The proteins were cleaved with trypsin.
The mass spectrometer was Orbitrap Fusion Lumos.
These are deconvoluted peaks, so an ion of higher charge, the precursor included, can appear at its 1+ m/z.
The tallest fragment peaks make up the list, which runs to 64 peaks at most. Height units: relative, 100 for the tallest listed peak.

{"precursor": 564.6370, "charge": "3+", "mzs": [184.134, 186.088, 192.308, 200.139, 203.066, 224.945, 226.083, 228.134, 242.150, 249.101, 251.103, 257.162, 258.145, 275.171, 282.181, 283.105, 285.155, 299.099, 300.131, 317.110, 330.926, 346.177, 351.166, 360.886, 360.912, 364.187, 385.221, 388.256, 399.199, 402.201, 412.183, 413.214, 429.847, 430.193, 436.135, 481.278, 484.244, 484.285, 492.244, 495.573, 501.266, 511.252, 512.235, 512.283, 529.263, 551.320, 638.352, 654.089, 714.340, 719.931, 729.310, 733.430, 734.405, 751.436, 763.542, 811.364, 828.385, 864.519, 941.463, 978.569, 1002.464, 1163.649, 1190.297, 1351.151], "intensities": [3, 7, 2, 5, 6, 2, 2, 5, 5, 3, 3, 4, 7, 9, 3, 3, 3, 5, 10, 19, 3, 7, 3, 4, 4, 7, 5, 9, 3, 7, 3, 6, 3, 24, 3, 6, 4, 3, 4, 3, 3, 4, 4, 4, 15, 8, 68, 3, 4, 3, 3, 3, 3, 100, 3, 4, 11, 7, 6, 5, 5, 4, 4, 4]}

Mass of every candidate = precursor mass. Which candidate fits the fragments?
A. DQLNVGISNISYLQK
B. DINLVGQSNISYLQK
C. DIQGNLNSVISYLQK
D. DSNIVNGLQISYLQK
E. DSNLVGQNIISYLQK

E, sequence DSNLVGQNIISYLQK.

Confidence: 99%
Marked peaks:
  186.09 int GQ
  200.14 int NL-CO
  203.07 b2
  228.13 int NL
  242.15 int LQ
  251.10 int SY
  257.16 y2-H2O
  258.15 y2-NH3
  275.17 y2
  285.16 int VGQ
  299.10 b3-H2O
  300.13 int GQN
  317.11 b3
  346.18 int ISY-H2O
  364.19 int ISY
  388.26 y3
  399.20 int VGQN
  402.20 a4
  412.18 b4-H2O
  413.21 int GQNI
  430.19 b4
  492.24 int SYLQ
  501.27 a5
  511.25 b5-H2O
  512.24 b5-NH3
  529.26 b5
  551.32 y4
  638.35 y5
  714.34 b7
  733.43 y6-H2O
  734.41 y6-NH3
  751.44 y6
  811.36 b8-NH3
  828.39 b8
  864.52 y7
  941.46 b9
  978.57 y8
  1163.65 y10